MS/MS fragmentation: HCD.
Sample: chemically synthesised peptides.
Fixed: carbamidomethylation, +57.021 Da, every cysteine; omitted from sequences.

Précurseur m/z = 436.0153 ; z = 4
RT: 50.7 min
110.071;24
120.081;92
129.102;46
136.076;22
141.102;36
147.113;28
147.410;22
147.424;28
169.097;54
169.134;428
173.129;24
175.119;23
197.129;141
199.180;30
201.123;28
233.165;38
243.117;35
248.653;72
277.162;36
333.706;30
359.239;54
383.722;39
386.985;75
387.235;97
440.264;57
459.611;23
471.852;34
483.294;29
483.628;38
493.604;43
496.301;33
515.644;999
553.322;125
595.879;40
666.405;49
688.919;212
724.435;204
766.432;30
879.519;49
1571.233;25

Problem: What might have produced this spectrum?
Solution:
#1 PVPAWARALLLGHLAR (0.99)

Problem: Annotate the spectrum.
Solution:
515.644 → y14 3+
169.134 → a2
688.919 → y12 2+
724.435 → y13 2+
197.129 → b2
553.322 → y5
387.235 → y14 4+ isotope
386.985 → y14 4+
248.653 → y4 2+
169.097 → internal PA
359.239 → y3
666.405 → y6
595.879 → y11 2+
483.628 → y13 3+ isotope
141.102 → internal PA-CO
277.162 → y5 2+
496.301 → y4
333.706 → y6 2+
483.294 → y13 3+
110.071 → imm. H
459.611 → y12 3+
175.119 → y1